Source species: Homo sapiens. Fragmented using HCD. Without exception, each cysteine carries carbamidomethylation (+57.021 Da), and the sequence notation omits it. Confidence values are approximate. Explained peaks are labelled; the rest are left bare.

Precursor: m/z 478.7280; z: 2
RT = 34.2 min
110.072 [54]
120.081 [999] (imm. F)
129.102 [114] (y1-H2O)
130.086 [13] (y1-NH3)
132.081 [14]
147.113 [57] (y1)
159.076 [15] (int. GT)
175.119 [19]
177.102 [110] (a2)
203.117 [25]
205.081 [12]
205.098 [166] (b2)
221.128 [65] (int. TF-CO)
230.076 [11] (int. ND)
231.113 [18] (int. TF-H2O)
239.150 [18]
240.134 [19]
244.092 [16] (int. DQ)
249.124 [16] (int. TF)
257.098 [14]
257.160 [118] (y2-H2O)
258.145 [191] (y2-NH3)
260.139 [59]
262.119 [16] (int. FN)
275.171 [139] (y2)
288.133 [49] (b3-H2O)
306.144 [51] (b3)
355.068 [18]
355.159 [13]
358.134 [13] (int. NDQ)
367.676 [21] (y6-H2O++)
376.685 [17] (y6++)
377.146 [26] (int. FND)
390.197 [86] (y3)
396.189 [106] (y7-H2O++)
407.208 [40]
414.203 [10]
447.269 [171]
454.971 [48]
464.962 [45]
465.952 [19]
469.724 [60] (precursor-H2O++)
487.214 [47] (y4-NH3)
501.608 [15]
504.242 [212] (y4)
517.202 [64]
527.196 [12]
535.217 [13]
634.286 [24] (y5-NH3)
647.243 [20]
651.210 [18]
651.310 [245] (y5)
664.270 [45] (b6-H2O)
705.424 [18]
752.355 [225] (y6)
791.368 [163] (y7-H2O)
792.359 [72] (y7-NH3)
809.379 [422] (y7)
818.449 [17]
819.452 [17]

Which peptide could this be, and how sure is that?
FGTFNDQK (99%)